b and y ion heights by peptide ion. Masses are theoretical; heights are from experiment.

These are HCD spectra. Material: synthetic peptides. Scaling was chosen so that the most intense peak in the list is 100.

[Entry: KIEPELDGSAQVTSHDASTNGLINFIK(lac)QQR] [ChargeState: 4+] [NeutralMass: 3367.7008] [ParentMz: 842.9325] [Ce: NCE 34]
"m/z","相対強度","帰属"
"175.119","22","y1"
"242.186","2","b2"
"303.178","18","y2"
"316.180","3","y4++"
"371.229","18","b3"
"372.722","6","y5++"
"413.221","3","b7++"
"431.236","34","y3"
"446.256","3","y6++"
"503.277","3","y7++"
"584.796","4","b11++"
"597.324","3","b5"
"631.352","85","y4"
"634.330","3","b12++"
"710.408","6","b6"
"713.338","12","b21+++"
"744.436","65","y5"
"825.435","9","b7"
"854.413","7","b16++"
"875.765","3","b25+++"
"889.931","12","b17++"
"891.505","40","y6"
"933.447","8","b18++"
"969.489","5","b9"
"983.971","8","b19++"
"1005.548","100","y7"
"1040.526","4","b10"
"1040.993","6","b20++"
"1069.503","66","b21++"
"1118.632","24","y8"
"1126.046","31","b22++"
"1168.584","8","b11"
"1182.588","5","b23++"
"1239.609","6","b24++"
"1267.653","8","b12"
"1288.737","2","y10"
"1368.701","7","b13"
"1455.733","4","b14"
//

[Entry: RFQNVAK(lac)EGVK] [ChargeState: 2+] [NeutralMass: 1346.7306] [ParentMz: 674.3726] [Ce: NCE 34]
"m/z","相対強度","帰属"
"147.113","90","y1"
"246.181","19","y2"
"303.203","49","y3"
"432.235","27","b3"
"432.245","27","y4"
"458.754","10","b7++"
"458.759","10","y8++"
"523.275","5","b8++"
"546.278","12","b4"
"551.786","8","b9++"
"632.361","17","y5"
"645.347","36","b5"
"703.398","32","y6"
"716.384","66","b6"
"802.467","6","y7"
"916.500","56","b7"
"916.510","56","y8"
"1044.568","3","y9"
"1045.542","58","b8"
"1102.564","100","b9"
"1191.637","5","y10"
"1201.632","63","b10"
//

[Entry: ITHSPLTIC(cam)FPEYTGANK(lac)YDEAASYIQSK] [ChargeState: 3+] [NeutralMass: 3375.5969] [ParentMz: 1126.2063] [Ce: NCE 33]
"m/z","相対強度","帰属"
"147.113","44","y1"
"181.605","45","y3++"
"234.145","86","y2"
"352.198","55","b3"
"362.203","68","y3"
"439.230","72","b4"
"475.287","74","y4"
"638.351","23","y5"
"649.367","29","b6"
"725.383","99","y6"
"750.414","38","b7"
"796.420","51","y7"
"863.499","57","b8"
"867.457","37","y8"
"996.500","45","y9"
"1111.527","84","y10"
"1274.590","100","y11"
"1474.706","17","y12"
//

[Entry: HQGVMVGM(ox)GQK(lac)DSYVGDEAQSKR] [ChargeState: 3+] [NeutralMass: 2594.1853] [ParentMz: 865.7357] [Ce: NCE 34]
"m/z","相対強度","帰属"
"175.119","42","y1"
"266.125","30","b2"
"390.246","10","y3"
"422.215","22","b4"
"445.720","10","y8++"
"495.254","15","y9++"
"518.305","9","y4"
"553.255","23","b5"
"589.342","25","y5"
"621.292","10","b11++"
"652.324","36","b6"
"709.345","13","b7"
"718.384","34","y6"
"722.321","10","b13++"
"833.411","11","y7"
"856.380","19","b8"
"890.433","100","y8"
"989.501","50","y9"
"1021.976","11","y18++"
"1041.460","24","b10"
"1152.564","19","y10"
"1239.596","40","y11"
"1354.623","30","y12"
"1443.635","11","b13"
"1554.739","14","y13"
//

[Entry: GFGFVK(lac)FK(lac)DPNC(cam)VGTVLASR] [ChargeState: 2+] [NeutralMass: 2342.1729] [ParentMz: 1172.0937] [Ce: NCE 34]
"m/z","相対強度","帰属"
"175.119","54","y1"
"205.097","61","b2"
"262.119","97","b3"
"262.151","39","y2"
"333.188","66","y3"
"409.187","69","b4"
"446.272","79","y4"
"508.255","48","b5"
"545.341","31","y5"
"646.388","20","y6"
"703.410","100","y7"
"708.372","35","b6"
"802.478","35","y8"
"855.440","14","b7"
"1055.556","7","b8"
"1170.583","9","b9"
//

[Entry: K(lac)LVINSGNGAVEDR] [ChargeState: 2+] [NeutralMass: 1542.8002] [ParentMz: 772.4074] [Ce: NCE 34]
"m/z","相対強度","帰属"
"175.119","52","y1"
"290.146","12","y2"
"314.207","82","b2"
"413.276","100","b3"
"419.188","7","y3"
"518.257","6","y4"
"526.360","6","b4"
"589.294","3","y5"
"646.315","92","y6"
"727.435","2","b6"
//

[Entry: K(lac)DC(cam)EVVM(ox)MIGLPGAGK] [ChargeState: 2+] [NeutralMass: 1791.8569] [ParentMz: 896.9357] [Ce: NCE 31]
"m/z","相対強度","帰属"
"147.113","18","y1"
"204.134","11","y2"
"275.171","9","y3"
"316.150","19","b2"
"332.193","12","y4"
"429.246","100","y5"
"542.330","10","y6"
"597.764","3","b9++"
"599.351","19","y7"
"712.435","2","y8"
"843.476","1","y9"
"990.511","8","y10"
"1089.579","9","y11"
"1194.520","2","b9"
"1317.691","1","y13"
"1518.700","3","b13"
//

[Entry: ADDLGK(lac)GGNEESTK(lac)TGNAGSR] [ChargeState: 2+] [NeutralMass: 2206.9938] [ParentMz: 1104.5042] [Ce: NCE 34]
"m/z","相対強度","帰属"
"175.119","11","y1"
"187.071","11","b2"
"262.151","7","y2"
"302.098","58","b3"
"319.172","28","y3"
"390.210","22","y4"
"415.182","7","b4"
"472.204","11","b5"
"504.252","10","y5"
"561.274","54","y6"
"662.322","61","y7"
"672.320","9","b6"
"729.341","4","b7"
"786.363","2","b8"
"862.438","33","y8"
"868.906","2","y16++"
"900.406","2","b9"
"963.485","28","y9"
"1029.448","4","b10"
"1050.517","58","y10"
"1179.560","36","y11"
"1308.603","22","y12"
"1422.646","17","y13"
"1479.667","32","y14"
"1536.688","100","y15"
"1736.805","7","y16"
"1793.826","13","y17"
//

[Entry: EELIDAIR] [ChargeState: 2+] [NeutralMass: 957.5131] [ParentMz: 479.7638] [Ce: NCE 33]
"m/z","相対強度","帰属"
"175.119","42","y1"
"259.092","31","b2"
"288.203","13","y2"
"294.179","46","y5++"
"359.240","58","y3"
"372.177","2","b3"
"474.267","100","y4"
"587.351","94","y5"
"700.435","50","y6"
"829.478","5","y7"
//

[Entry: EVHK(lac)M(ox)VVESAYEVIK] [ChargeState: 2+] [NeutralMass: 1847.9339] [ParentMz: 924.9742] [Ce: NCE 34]
"m/z","相対強度","帰属"
"147.113","82","y1"
"229.118","14","b2"
"260.197","70","y2"
"359.265","29","y3"
"366.177","100","b3"
"405.224","16","y7++"
"488.308","29","y4"
"520.758","10","b8++"
"564.274","10","b9++"
"566.293","41","b4"
"599.792","17","b10++"
"651.371","18","y5"
"713.329","37","b5"
"722.408","20","y6"
"795.379","10","b13++"
"809.440","20","y7"
"810.919","18","y13++"
"812.397","42","b6"
"911.466","30","b7"
"938.483","30","y8"
"1037.551","44","y9"
"1040.508","25","b8"
"1127.540","14","b9"
"1136.620","28","y10"
"1198.577","39","b10"
"1283.655","26","y11"
"1361.641","20","b11"
"1483.771","12","y12"
"1490.683","29","b12"
//

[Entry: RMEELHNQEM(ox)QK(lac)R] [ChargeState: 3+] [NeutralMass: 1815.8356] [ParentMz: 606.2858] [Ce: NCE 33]
"m/z","相対強度","帰属"
"175.119","18","y1"
"252.150","1","y3++"
"288.149","2","b2"
"375.235","6","y2"
"398.692","56","b6++"
"417.191","10","b3"
"455.714","50","b7++"
"503.294","12","y3"
"511.240","8","y7++"
"519.743","25","b8++"
"546.234","59","b4"
"579.770","6","y8++"
"584.264","15","b9++"
"650.329","14","y4"
"657.782","5","b10++"
"659.318","100","b5"
"721.811","5","b11++"
"779.372","20","y5"
"796.377","35","b6"
"821.869","2","b12++"
"907.430","16","y6"
"910.420","8","b7"
"1021.473","24","y7"
//

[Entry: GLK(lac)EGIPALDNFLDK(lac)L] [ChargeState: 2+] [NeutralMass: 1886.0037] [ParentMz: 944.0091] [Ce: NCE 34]
"m/z","相対強度","帰属"
"171.113","14","b2"
"332.218","63","y2"
"371.229","100","b3"
"447.245","23","y3"
"500.271","26","b4"
"557.293","38","b5"
"670.377","18","b6"
"838.467","7","b8"
"951.551","8","b9"
"1217.641","26","y10"
//